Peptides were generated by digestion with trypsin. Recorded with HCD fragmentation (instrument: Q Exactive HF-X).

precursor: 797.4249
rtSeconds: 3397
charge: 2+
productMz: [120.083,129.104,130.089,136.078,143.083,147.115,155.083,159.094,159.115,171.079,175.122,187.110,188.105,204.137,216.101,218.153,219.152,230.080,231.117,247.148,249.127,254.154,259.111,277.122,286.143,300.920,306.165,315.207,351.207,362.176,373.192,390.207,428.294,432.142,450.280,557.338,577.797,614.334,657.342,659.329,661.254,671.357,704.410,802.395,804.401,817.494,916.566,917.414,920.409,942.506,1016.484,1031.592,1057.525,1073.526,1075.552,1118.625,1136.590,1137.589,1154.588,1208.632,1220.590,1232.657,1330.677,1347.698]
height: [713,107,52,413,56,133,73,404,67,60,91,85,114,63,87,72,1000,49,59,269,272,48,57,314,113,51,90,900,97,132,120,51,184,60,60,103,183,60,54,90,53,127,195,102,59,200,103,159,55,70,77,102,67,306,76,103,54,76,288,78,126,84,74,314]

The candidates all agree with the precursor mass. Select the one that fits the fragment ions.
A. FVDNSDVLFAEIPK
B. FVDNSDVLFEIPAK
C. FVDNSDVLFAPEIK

B - FVDNSDVLFEIPAK. Ion types: b and y; matched: 11 for A, 13 for B and 11 for C.

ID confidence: confident, 99%
What each peak is:
imm. F 120.08
y1-H2O 129.10
y1-NH3 130.09
y1 147.12
y2 218.15
a2 219.15
internal DN 230.08
b2 247.15
internal FE-CO 249.13
internal FE-H2O 259.11
internal FE 277.12
y3 315.21
b3 362.18
internal LFE 390.21
y4 428.29
internal DNSD 432.14
y5 557.34
b6-NH3 661.25
y6 704.41
y7 817.49
y8 916.57
y9 1031.59
y10 1118.63
y12-NH3 1330.68
y12 1347.70
Probably co-isolated: SVWFGVDMGPQVDR (2+, m/z 796.89): y1 175.12, b2 187.11, b3 373.19, y5 614.33, y6 671.36, y7 802.40, y10 1073.53, y11 1220.59